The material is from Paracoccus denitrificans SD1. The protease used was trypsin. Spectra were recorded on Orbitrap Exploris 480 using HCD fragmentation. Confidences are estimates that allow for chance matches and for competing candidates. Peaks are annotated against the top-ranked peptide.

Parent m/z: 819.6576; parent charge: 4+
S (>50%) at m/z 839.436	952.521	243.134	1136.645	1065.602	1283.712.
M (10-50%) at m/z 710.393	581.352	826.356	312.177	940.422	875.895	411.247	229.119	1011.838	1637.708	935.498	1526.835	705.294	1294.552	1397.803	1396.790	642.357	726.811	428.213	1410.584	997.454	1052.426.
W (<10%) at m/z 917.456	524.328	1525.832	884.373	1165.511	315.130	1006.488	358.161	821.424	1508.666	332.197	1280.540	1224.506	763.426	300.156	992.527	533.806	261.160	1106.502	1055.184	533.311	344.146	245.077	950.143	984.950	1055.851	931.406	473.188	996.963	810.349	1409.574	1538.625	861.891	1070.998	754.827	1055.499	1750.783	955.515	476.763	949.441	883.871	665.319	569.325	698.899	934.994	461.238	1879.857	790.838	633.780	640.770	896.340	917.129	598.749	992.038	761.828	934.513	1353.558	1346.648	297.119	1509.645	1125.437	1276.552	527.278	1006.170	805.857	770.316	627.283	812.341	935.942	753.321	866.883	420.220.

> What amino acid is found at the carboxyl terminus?
That is arginine (R).

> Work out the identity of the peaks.
- y2, 312.177
- y3, 411.247
- y4, 524.328
- y5, 581.352
- y6, 710.393
- y7, 839.436
- y7(2+), 420.220
- y8, 952.521
- y8(2+), 476.763
- y9, 1065.602
- y9(2+), 533.311
- y10, 1136.645
- y11, 1283.712
- y11(2+), 642.357
- y12, 1396.790
- y12(2+), 698.899
- y13, 1525.832
- y13(2+), 763.426
- y16(2+), 934.994
- y24(3+), 917.129
- y25(3+), 950.143
- y27(3+), 1011.838
- b2, 243.134
- b3, 300.156
- b4, 428.213
- b5, 527.278
- b12, 1294.552
- b14(2+), 761.828
- b15(2+), 826.356
- b16, 1750.783
- b16(2+), 875.895
- b17(2+), 940.422
- b18(2+), 996.963
- y7-18, 821.424
- y8-18, 934.513
- y8-17, 935.498
- b12-18, 1276.552
- b14-17(2+), 753.321
- b16-18(2+), 866.883
- b17-18(2+), 931.406
- int(VE), 229.119
- int(ED), 245.077
- int(IF), 261.160
- int(EGQ-18), 297.119
- int(EGQ), 315.130
- int(IFA), 332.197
- int(VED), 344.146
- int(LDE), 358.161
- int(EIFA), 461.238
- int(DEVE), 473.188
- y24(3+) iso1, 917.456
- y12 iso1, 1397.803
- y13 iso1, 1526.835

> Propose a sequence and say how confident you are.
LEGQVEDDHDGVLDEVEIFALLEEGLVHR
Est. probability: 0.99

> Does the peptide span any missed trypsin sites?
Zero.